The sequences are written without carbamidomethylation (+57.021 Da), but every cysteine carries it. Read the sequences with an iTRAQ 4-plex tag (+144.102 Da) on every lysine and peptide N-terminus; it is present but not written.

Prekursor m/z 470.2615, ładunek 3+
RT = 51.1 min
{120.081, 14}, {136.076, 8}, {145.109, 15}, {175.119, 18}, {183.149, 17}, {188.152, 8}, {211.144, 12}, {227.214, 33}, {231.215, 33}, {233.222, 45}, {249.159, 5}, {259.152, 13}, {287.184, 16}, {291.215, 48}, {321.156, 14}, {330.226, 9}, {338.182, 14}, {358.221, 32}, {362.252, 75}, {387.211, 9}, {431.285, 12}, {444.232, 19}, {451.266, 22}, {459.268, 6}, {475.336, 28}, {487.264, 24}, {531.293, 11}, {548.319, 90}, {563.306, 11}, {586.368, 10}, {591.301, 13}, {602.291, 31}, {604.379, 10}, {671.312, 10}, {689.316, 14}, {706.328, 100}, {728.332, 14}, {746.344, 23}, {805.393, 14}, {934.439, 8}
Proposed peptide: NQGFDVEIAK
Probability correct: 99%
Mods: only the fixed ones
Elemental formula: C57[13C]6H101N15[15N]2O19
Calculated monoisotopic mass: 1407.7602 Da
Mass error: +1.8 ppm
Matched intensity: 43%
Ion assignments: 120.081 [imm(F)]; 145.109 [tag ion]; 259.152 [b1]; 291.215 [y1]; 362.252 [y2]; 387.211 [b2]; 444.232 [b3]; 475.336 [y3]; 563.306 [a4]; 586.368 [y4-H2O]; 591.301 [b4]; 604.379 [y4]; 706.328 [b5]; 805.393 [b6]; 934.439 [b7]
Further peaks fit a co-eluting peptide: AAAEDSGLPLYR/3 at m/z 469.59, with 175.119 [y1]; 287.184 [b2]; 338.182 [y2]; 358.221 [b3]; 451.266 [y3]; 487.264 [b4]; 548.319 [y4]; 602.291 [b5]; 746.344 [b7]

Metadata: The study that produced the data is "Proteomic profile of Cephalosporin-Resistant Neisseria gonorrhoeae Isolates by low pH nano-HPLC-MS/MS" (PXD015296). Derived from Neisseria gonorrhoeae. Sample conditions: material: cells; medium: GC agar; time: 20 h growth; extract: whole-cell lysate, tryptic peptides; itraq channels: reference strain ATCC 49226 (114) and three cephalosporin-resistant clinical isolates (115, 116, 117). Proteins were proteolysed with trypsin. For these measurements the instrument was Q Exactive.